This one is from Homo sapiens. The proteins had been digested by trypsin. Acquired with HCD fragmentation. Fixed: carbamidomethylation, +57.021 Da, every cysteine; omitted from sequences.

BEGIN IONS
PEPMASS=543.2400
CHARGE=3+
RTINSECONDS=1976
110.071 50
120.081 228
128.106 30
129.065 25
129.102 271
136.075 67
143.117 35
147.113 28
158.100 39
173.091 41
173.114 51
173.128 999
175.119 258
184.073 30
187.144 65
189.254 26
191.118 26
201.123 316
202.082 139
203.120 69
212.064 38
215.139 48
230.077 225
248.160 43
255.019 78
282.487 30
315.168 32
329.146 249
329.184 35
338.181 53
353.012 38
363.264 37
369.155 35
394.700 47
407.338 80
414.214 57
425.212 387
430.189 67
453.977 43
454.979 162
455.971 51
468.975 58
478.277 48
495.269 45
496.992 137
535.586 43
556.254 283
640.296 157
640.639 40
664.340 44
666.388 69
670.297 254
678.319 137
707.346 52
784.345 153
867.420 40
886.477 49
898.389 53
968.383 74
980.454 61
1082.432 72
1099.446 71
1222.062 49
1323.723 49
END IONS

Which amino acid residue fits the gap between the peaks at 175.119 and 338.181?
The residue mass of tyrosine (Y) is 163.063, which matches the gap of 163.062.

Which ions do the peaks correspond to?
mz,ion
175.12,y1
338.18,y2
425.21,y3
556.25,y4
670.30,y5
784.35,y6
898.39,y7
1099.45,y9
201.12,b2
315.17,b3
430.19,b4
968.38,y8-NH3
1082.43,y9-NH3
173.13,a2
184.07,int. NS-H2O
202.08,int. NS
230.08,int. ND
329.15,int. VND
136.08,imm(Y)

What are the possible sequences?
  TVNDVNSNNNMSYR, 99%